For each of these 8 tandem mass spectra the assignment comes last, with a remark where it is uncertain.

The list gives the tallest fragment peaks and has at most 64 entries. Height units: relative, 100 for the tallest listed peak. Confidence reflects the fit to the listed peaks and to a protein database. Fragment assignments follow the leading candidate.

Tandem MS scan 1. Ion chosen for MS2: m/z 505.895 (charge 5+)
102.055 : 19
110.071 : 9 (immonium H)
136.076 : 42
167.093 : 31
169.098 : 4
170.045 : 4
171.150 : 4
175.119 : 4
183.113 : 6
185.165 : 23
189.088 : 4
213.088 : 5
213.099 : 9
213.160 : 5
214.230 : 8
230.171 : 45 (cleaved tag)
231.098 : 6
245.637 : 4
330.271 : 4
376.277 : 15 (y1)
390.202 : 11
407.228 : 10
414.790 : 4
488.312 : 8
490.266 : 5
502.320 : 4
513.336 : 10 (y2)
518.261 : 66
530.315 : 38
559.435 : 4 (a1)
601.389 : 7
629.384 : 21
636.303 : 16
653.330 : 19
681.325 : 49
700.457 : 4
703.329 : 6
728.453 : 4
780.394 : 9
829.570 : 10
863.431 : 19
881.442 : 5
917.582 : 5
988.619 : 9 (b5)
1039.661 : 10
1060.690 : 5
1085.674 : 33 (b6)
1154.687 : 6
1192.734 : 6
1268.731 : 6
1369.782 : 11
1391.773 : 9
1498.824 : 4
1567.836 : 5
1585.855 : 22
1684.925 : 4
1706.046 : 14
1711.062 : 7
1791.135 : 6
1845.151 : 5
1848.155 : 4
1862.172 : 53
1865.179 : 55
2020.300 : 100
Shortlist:
  [TMT6plex]-K[TMT6plex]ISSNPNPVVQM[Oxidation]SVGHK[TMT6plex] [90%]

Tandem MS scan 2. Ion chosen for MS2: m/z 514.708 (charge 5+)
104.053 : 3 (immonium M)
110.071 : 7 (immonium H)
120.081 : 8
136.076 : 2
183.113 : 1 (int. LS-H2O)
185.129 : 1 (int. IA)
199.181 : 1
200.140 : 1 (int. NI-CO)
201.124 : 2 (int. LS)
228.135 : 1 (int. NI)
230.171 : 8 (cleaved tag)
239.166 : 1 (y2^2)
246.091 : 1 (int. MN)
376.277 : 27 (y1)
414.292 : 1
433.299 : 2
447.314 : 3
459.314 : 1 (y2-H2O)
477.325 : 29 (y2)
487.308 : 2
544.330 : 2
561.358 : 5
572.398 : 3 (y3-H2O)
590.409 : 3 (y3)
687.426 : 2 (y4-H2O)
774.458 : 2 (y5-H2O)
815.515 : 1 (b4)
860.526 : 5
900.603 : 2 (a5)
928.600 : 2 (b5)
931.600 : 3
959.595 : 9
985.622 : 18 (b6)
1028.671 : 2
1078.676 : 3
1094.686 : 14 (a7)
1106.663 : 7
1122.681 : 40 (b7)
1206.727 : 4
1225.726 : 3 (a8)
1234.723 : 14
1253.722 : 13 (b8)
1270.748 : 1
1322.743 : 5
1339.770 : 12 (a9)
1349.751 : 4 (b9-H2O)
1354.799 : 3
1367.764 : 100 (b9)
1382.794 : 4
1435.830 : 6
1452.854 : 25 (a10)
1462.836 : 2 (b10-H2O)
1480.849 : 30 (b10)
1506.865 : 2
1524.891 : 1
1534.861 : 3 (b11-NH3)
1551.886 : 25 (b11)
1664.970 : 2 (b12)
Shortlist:
  [TMT6plex]-K[TMT6plex]NGGLGHMNIALLSDLTK[TMT6plex] [99%]

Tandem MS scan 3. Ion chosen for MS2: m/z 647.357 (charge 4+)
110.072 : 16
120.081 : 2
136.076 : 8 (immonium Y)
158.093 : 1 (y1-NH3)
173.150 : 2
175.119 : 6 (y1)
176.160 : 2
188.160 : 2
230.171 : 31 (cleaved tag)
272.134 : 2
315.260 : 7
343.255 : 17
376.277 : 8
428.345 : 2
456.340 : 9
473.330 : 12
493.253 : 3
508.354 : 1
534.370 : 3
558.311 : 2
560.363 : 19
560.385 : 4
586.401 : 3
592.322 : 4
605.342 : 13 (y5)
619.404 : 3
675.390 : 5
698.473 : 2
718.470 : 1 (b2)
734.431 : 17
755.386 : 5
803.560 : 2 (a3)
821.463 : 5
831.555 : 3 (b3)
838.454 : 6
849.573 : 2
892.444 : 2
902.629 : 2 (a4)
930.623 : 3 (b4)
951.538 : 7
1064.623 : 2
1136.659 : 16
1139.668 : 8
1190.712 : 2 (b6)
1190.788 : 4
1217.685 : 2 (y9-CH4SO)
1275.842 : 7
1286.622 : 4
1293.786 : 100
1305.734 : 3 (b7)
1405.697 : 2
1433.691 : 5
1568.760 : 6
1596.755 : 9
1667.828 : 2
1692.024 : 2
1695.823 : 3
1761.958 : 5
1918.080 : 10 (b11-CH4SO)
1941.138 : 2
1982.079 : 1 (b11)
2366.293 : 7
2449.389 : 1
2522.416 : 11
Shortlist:
  [TMT6plex]-MK[TMT6plex]LVMEDGK[TMT6plex]M[Oxidation]DPVAYR [75%]
  [TMT6plex]-MK[TMT6plex]LVM[Oxidation]EDGK[TMT6plex]MDPVAYR [15%]
Same sequence; the site is what is uncertain.

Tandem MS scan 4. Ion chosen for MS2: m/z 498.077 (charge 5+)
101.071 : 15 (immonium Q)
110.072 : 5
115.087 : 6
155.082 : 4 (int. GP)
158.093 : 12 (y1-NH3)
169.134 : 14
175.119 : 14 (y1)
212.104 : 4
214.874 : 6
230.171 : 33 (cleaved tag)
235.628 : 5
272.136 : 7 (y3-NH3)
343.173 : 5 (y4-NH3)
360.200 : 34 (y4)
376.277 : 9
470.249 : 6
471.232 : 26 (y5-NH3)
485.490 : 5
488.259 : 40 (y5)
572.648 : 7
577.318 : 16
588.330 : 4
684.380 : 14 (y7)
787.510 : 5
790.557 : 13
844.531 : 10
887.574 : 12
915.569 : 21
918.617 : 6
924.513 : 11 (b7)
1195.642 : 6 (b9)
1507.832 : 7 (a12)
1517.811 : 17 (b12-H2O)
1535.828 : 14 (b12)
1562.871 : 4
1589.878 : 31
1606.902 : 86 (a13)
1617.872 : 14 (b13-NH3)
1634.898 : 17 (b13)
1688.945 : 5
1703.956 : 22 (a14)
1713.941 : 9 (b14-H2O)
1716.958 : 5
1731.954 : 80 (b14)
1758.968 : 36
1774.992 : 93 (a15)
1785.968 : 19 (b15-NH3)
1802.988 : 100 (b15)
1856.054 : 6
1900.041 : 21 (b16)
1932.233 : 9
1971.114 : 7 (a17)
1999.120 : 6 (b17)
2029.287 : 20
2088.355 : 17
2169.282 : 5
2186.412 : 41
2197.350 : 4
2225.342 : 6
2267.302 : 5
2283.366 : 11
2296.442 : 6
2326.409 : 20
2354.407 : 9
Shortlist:
  [TMT6plex]-RGPTPADRDRPSVPAPVQAGGR [90%]

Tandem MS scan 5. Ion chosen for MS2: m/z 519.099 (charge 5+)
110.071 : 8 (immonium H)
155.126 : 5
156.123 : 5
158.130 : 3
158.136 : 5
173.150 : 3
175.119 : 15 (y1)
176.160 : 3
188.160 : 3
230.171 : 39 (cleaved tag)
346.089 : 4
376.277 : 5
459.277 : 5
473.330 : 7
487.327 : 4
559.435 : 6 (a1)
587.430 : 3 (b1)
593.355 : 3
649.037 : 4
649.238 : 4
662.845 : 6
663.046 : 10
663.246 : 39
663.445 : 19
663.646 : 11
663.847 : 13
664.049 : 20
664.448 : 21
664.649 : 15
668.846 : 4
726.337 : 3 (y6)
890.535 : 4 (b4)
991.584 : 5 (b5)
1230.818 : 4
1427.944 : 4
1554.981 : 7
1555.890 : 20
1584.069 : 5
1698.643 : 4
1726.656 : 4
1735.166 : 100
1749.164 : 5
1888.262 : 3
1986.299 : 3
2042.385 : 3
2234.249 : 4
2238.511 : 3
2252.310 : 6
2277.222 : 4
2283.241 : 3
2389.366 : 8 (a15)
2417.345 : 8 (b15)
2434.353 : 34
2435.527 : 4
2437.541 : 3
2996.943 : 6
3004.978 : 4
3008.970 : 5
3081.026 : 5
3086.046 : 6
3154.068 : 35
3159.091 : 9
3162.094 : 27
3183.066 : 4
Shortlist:
  [TMT6plex]-K[TMT6plex]SSETLTFK[TMT6plex]RPEGMHR [90%]

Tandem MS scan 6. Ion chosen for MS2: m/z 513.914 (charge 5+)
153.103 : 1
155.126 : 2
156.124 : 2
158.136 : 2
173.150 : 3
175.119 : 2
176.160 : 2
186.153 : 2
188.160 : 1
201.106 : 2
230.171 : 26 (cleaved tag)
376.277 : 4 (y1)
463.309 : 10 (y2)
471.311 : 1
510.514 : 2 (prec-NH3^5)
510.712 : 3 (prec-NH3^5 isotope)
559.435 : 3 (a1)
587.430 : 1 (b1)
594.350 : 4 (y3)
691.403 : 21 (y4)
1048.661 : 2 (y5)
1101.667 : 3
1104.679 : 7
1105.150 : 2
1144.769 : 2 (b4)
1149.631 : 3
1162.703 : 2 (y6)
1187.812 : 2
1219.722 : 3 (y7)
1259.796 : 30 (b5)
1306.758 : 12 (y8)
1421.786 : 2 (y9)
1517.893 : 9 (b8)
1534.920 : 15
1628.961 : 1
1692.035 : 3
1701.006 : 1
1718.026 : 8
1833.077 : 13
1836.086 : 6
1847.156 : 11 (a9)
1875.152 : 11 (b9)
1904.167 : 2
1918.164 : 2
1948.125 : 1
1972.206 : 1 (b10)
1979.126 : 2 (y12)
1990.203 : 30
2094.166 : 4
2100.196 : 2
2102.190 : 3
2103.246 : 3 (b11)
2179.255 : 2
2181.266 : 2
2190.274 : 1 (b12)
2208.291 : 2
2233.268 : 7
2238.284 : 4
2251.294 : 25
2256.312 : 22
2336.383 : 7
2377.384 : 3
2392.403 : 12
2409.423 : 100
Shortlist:
  [TMT6plex]-K[TMT6plex]AK[TMT6plex]EDSGNK[TMT6plex]PMSK[TMT6plex] [99%]

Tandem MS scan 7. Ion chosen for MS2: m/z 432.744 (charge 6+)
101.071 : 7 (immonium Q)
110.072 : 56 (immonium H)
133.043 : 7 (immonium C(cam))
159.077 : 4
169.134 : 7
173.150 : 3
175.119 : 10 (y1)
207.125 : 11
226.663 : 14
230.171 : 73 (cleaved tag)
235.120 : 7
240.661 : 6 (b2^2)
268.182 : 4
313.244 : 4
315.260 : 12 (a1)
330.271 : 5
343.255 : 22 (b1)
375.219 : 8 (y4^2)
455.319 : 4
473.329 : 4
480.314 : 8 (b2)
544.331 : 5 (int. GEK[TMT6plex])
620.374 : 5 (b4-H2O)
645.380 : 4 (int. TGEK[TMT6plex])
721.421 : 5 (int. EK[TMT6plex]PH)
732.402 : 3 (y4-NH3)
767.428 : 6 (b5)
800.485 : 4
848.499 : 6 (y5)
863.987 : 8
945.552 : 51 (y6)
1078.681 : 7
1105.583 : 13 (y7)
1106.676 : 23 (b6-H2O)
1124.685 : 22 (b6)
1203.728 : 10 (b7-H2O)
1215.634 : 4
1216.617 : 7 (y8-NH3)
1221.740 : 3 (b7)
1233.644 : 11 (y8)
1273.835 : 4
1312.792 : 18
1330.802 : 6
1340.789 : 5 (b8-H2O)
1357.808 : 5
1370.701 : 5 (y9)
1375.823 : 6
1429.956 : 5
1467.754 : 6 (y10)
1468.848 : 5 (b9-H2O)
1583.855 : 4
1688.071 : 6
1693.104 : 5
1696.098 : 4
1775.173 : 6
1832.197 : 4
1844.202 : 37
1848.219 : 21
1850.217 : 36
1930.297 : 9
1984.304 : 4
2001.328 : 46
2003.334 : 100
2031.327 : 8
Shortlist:
  [TMT6plex]-IHTGEK[TMT6plex]PHQC[Carbamidomethyl]PVC[Carbamidomethyl]GK[TMT6plex]R [99%]

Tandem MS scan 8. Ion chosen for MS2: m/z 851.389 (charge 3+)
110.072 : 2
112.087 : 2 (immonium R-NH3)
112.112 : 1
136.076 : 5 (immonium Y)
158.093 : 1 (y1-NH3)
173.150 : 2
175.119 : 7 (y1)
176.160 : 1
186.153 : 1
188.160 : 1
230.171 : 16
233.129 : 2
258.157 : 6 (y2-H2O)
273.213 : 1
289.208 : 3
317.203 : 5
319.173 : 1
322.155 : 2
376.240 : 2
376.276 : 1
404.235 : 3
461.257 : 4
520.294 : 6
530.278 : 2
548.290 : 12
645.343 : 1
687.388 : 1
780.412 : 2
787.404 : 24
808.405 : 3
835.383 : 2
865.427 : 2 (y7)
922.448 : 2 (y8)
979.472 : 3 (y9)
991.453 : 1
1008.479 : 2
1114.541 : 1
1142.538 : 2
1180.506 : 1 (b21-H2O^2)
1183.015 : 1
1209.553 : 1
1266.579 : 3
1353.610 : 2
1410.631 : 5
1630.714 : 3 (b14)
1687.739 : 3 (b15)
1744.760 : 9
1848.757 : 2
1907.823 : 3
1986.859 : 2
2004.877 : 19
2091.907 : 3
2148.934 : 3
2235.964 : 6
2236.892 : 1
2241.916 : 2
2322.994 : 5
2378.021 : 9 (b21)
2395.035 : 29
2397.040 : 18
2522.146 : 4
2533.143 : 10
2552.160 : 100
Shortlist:
  [Acetyl]-M[Oxidation]M[Oxidation]DQARSAFSNLFGGEPLSYTR [60%]

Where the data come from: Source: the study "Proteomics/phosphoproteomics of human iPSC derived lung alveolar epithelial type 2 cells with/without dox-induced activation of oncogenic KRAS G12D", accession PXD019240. This sample is of Homo sapiens origin. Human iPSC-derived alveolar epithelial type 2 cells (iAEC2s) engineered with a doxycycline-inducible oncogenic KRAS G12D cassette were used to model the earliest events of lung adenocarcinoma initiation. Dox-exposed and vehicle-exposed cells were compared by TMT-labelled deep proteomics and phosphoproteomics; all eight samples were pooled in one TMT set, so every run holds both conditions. enzyme=trypsin. Recorded on Q Exactive HF-X. Charge deconvolution was applied to those fragments whose charge was readable.